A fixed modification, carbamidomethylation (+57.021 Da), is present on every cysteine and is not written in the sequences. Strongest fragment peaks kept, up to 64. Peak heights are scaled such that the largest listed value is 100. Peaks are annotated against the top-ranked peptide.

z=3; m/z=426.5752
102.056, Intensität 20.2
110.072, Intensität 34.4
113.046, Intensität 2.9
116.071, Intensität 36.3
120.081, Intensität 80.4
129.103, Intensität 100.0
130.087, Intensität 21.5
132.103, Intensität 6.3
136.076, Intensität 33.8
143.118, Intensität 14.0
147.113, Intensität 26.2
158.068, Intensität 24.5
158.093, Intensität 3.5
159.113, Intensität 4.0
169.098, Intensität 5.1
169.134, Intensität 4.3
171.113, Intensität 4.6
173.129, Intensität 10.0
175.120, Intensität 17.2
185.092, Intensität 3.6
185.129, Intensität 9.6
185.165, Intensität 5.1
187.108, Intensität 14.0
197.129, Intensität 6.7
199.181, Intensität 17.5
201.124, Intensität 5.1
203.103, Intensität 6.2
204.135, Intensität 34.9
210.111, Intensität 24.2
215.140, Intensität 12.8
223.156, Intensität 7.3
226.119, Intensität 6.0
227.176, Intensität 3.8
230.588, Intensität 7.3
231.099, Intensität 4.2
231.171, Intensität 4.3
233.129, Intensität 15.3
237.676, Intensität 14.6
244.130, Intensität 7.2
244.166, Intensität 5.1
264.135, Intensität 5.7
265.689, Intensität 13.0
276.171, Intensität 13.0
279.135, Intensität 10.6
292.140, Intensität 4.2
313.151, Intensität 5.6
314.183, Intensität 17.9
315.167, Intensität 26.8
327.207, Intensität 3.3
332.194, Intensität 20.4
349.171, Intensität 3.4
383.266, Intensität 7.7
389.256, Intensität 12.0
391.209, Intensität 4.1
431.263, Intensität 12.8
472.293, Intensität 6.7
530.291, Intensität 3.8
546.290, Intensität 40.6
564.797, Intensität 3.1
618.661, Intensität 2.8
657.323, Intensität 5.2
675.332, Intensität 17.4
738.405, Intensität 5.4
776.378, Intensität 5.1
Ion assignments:
- imm E, 102.056
- imm F, 120.081
- y1-H2O+, 129.103
- y1-NH3+, 130.087
- y1+, 147.113
- y2-NH3+, 187.108
- y2+, 204.135
- b2+, 276.171
- y3-H2O+, 314.183
- y3-NH3+, 315.167
- y3+, 332.194
- b3+, 389.256
- y4+, 431.263
- y5+, 546.290
- y6-H2O+, 657.323
- y6+, 675.332
- y7+, 776.378
Assignment: FKLITEDVQGK (confident)
PTMs: none
Theoretical neutral mass: 1276.7027 Da
Explained intensity: 51%
Backbone bonds with an ion: 9 of 10
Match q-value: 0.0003

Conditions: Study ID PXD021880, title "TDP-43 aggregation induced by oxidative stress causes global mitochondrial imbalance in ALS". The sample was prepared from Mus musculus. The protein sample was treated with trypsin for digestion. These spectra were measured on Q Exactive HF. Fragments with a clear isotope pattern were recalculated as singly charged ions.